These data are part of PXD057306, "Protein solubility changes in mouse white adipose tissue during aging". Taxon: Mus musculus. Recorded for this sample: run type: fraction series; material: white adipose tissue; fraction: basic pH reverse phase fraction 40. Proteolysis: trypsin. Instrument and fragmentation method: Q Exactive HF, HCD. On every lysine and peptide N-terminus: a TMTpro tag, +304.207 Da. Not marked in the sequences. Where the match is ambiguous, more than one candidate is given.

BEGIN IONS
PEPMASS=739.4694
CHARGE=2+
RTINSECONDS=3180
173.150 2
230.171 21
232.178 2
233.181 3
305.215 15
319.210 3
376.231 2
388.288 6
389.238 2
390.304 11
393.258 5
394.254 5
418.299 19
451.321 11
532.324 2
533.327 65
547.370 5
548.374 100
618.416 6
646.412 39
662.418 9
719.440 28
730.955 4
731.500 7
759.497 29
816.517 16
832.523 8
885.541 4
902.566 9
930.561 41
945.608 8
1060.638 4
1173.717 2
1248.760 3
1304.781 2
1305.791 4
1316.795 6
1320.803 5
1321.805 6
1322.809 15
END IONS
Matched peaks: 451.321 y1 +K; 548.374 y2 +P; 662.418 y3 +N; 719.440 y4 +G; 832.523 y5 +L; 945.608 y6 +L; 1060.638 y7 +D; 418.299 b1 +L; 533.327 b2 +D; 646.412 b3 +L; 759.497 b4 +L; 816.517 b5 +G; 930.561 b6 +N; 390.304 a1; 618.416 a3; 731.500 a4; 902.566 a6; 730.955 prec-NH3(2+); 305.215 cleaved tag
Peptide: LDLLGNPK
P(correct): 0.99
Alternative assignments: -
Modifications: only the fixed ones
Calculated monoisotopic mass: 1476.9161 Da
Precursor mass error: +5.5 ppm
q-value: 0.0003
From protein: Carboxylesterase 1D (Ces1d, Q8VCT4)
Location: 305-312
Species: Mus musculus
Neutral mass: 1476.924 Da